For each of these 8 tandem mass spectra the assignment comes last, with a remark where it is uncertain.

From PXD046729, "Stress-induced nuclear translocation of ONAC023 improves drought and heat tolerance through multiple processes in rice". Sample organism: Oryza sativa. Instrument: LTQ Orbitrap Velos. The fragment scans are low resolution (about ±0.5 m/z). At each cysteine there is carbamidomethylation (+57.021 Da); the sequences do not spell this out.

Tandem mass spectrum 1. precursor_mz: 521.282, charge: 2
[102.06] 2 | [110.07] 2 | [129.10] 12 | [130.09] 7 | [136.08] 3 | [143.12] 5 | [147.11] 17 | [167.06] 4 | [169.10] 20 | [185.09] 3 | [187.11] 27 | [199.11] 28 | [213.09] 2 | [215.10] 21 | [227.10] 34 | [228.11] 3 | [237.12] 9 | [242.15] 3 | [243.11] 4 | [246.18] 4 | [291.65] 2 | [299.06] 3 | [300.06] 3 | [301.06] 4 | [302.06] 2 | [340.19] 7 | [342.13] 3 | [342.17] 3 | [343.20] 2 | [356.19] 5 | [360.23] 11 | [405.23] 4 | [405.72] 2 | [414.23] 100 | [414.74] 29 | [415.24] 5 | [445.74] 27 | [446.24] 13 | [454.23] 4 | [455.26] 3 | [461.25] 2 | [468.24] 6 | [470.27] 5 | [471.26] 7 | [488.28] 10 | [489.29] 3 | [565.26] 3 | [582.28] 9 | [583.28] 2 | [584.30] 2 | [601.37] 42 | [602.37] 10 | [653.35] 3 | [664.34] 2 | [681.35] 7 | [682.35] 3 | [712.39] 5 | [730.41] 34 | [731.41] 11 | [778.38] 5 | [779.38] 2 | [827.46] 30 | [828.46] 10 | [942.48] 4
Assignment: T(+79.97)KEIEIVK via the M+2 peak
Match confidence: very strong, 99%
Fragment assignments: 129.10 is y1-18, 147.11 is y1, 246.18 is y2, 342.17 is y3-17, 454.23 is b4-98, 470.27 is y4-18, 471.26 is y4-17, 488.28 is y4, 489.29 is y4 13C, 601.37 is y5, 602.37 is y5 13C, 681.35 is b5, 682.35 is b5 13C, 712.39 is y6-18, 730.41 is y6, 731.41 is y6 13C

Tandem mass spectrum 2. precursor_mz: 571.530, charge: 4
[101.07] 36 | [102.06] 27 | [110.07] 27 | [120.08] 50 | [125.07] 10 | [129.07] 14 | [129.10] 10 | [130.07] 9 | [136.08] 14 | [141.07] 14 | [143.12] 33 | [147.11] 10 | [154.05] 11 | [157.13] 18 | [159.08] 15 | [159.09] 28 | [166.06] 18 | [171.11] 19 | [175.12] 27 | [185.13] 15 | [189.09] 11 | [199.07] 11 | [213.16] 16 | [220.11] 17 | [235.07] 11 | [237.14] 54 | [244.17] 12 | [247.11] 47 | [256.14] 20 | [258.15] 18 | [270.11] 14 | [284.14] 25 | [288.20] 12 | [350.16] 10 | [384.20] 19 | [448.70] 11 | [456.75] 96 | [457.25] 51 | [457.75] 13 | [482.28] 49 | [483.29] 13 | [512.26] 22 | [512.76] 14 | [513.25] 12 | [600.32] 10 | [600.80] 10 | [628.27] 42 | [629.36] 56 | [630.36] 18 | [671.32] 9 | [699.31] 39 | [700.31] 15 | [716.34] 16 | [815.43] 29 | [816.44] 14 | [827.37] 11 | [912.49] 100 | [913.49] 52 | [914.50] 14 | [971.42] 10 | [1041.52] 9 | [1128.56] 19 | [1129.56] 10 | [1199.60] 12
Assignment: none found

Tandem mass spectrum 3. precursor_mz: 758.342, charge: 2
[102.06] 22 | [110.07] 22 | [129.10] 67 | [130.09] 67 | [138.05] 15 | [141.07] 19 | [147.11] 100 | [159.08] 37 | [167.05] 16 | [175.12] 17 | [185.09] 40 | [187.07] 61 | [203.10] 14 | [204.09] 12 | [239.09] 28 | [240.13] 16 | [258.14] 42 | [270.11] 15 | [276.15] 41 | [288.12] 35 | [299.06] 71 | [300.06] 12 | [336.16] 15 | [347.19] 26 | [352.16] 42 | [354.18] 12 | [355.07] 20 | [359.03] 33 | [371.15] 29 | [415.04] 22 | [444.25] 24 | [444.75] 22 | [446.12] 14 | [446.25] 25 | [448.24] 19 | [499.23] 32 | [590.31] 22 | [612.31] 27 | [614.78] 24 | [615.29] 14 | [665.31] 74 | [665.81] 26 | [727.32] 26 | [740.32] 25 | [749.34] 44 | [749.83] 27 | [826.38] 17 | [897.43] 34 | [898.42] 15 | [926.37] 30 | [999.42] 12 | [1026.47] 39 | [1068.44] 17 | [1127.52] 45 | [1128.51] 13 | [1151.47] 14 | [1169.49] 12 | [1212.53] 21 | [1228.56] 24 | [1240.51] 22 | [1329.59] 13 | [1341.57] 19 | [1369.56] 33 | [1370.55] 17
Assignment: unknown

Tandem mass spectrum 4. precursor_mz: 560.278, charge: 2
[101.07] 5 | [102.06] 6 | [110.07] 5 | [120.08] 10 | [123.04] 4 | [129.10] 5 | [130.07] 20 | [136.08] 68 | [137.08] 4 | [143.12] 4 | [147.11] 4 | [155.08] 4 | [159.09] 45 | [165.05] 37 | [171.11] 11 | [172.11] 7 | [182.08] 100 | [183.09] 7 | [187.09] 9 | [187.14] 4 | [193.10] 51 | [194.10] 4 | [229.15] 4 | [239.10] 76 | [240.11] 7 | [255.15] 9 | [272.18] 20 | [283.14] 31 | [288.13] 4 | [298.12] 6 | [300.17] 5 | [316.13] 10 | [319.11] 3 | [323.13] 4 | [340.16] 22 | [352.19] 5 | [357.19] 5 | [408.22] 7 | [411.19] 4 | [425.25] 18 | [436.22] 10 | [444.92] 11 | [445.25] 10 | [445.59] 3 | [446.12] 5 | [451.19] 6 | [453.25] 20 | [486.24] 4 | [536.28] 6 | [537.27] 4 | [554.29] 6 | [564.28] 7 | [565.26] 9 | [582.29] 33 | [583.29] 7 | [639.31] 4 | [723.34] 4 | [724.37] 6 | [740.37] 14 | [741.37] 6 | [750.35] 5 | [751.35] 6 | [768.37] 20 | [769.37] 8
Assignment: not identified

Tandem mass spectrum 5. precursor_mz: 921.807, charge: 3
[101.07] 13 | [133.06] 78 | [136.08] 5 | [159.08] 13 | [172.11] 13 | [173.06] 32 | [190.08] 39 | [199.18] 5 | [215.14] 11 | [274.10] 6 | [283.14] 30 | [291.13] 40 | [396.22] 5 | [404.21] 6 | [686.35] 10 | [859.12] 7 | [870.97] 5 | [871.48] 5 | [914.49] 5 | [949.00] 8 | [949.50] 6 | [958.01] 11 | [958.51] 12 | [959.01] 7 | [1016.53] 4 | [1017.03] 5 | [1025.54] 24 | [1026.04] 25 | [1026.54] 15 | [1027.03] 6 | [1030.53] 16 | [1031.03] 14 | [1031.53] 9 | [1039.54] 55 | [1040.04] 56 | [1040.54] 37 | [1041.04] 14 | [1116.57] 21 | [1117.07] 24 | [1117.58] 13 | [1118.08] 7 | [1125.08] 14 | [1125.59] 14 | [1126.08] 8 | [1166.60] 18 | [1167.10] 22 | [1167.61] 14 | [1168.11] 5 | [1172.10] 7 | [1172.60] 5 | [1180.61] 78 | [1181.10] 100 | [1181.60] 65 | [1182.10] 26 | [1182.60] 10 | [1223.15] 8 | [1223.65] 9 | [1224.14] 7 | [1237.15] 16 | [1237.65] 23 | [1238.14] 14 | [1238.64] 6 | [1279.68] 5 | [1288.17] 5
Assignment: no confident match

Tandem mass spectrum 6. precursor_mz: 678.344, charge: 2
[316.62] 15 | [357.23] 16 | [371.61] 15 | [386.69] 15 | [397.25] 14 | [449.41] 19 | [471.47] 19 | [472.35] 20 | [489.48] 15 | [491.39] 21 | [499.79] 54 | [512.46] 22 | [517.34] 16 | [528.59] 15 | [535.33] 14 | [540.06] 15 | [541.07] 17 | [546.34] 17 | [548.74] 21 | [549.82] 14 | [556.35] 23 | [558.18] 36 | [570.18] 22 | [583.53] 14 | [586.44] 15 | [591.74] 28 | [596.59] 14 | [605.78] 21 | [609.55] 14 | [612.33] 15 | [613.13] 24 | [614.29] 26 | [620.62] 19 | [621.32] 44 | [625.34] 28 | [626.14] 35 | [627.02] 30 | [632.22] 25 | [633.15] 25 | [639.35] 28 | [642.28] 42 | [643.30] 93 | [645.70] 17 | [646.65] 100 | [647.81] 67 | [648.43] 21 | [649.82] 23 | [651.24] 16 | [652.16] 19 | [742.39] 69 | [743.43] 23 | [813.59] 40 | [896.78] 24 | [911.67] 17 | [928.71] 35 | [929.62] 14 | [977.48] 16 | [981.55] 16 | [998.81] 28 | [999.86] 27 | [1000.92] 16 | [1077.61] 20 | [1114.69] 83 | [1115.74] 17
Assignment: LKEELMQKT(+79.97)R
Match confidence: very strong, 99%
Fragment assignments: 558.18 is y8^2, 612.33 is y4, 1114.69 is y8, 1115.74 is y8 13C

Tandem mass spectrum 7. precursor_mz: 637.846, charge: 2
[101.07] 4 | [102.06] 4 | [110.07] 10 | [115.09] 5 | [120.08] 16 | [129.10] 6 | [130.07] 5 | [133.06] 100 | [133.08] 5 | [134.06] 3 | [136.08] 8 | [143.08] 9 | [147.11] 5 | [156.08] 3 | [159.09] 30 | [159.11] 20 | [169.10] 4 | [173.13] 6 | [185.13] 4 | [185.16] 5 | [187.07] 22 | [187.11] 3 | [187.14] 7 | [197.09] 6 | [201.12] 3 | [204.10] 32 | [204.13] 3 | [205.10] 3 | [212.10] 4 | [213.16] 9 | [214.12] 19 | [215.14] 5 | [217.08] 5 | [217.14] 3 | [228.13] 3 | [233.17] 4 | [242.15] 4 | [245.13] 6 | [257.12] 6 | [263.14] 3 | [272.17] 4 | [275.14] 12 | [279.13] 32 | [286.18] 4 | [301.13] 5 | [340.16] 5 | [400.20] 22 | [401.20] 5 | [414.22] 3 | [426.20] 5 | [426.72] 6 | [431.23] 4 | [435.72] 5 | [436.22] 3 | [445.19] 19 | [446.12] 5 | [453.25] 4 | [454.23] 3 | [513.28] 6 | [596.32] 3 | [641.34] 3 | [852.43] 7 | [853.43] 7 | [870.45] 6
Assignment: no peptide assigned

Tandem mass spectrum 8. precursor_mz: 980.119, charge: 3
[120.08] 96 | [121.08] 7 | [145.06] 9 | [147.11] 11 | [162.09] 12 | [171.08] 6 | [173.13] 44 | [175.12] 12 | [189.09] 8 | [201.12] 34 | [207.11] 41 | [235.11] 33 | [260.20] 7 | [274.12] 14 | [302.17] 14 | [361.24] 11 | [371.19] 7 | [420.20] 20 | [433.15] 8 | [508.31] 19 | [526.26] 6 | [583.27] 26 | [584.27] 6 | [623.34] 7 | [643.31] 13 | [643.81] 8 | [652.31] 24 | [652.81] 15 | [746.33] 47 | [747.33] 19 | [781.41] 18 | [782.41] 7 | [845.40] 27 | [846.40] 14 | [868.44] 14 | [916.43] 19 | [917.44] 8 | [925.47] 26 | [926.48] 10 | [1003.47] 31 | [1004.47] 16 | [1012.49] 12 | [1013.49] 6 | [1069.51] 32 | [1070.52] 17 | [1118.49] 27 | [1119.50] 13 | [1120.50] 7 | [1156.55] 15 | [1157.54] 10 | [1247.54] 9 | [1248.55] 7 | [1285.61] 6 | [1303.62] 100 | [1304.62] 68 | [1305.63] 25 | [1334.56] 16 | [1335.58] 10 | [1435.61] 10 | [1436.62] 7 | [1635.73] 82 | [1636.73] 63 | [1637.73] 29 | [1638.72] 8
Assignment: unknown